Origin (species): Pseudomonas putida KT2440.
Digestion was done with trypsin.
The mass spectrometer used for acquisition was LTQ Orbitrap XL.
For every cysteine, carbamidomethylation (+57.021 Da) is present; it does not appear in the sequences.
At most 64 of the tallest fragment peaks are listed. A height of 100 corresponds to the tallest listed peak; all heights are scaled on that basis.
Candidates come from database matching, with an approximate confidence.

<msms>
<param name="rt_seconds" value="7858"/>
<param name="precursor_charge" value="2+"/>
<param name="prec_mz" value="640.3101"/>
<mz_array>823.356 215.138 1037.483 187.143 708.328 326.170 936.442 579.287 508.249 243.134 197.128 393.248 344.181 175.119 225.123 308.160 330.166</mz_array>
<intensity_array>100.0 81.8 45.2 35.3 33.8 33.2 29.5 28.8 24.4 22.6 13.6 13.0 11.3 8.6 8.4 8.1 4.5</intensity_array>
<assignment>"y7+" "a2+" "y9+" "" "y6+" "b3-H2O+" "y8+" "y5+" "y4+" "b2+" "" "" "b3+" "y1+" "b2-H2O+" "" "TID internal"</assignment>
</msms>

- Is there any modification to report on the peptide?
  The answer is no.

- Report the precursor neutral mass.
  1278.606 Da; that is (m/z − 1.00728) times 2.

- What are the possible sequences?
  ELTIDEAGFER - 0.99

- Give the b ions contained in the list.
  b2 and b3.